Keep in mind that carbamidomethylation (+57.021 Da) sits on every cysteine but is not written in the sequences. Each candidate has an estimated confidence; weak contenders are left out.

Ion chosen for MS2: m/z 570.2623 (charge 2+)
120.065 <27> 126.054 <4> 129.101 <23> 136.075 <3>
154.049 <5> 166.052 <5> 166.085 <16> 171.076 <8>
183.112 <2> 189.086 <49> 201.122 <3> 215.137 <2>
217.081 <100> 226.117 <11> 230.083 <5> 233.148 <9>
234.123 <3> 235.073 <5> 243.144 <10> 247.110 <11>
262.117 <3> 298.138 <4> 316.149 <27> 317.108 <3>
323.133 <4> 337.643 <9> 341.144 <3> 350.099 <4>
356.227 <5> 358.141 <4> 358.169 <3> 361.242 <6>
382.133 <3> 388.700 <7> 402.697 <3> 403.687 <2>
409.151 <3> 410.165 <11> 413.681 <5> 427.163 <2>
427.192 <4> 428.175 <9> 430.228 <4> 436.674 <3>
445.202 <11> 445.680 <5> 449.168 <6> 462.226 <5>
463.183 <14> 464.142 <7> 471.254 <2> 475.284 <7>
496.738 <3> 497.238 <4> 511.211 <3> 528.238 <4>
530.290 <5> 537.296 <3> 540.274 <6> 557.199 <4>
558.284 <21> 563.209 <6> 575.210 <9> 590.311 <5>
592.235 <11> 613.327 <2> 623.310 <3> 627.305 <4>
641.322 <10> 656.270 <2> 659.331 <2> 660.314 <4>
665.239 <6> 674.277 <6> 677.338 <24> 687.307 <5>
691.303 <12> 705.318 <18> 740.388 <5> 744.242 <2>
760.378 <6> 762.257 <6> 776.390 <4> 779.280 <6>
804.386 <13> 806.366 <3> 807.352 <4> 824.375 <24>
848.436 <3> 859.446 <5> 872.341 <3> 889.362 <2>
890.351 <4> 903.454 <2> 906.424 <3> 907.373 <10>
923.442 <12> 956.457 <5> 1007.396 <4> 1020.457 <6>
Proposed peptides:
1) SEVM(ox)SDNKIT	99%
Modified residues: oxidation on M4 | Theoretical neutral mass: 1138.5176 Da | Share of listed intensity explained: 58% | Bond coverage: 8 of 9 | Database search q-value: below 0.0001 | Source protein: Patatin (Fjoh_2927, A5FFS8) | Location: 292-301 | Protein's organism: Flavobacterium johnsoniae | Neutral mass: 1138.510 Da | Order not shown by the fragments: S1-E2
Identified fragments: 120.07 (y1); 233.15 (y2); 361.24 (y3); 475.28 (y4); 590.31 (y5); 677.34 (y6); 824.38 (y7); 923.44 (y8); 462.23 (y8++); 217.08 (b2); 316.15 (b3); 463.18 (b4); 665.24 (b6); 779.28 (b7); 907.37 (b8); 1020.46 (b9); 215.14 (y2-H2O); 659.33 (y6-H2O); 660.31 (y6-NH3); 760.38 (y7-CH4SO); 806.37 (y7-H2O); 807.35 (y7-NH3); 403.69 (y7-H2O++); 859.45 (y8-CH4SO); 906.42 (y8-NH3); 430.23 (y8-CH4SO++); 298.14 (b3-H2O); 762.26 (b7-NH3); 889.36 (b8-H2O); 890.35 (b8-NH3); 445.68 (b8-NH3++); 956.46 (b9-CH4SO); 189.09 (a2); 235.07 (int(M(ox)S)); 243.14 (int(NK)); 247.11 (int(VM(ox))); 317.11 (int(SDN)); 350.10 (int(M(ox)SD)); 356.23 (int(NKI)); 358.17 (int(DNK)); 445.20 (int(SDNK)); 449.17 (int(VM(ox)SD)); 464.14 (int(M(ox)SDN)); 471.25 (int(DNKI))

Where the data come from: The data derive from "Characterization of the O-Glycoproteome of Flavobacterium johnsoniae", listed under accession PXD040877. The analysed material came from Flavobacterium johnsoniae UW101. Recorded for this sample: strain: UW101; material: soluble fraction; extract: SDS-PAGE gel bands, trypsin digest. Digestion protease: trypsin. The spectra were recorded on Orbitrap Fusion Lumos.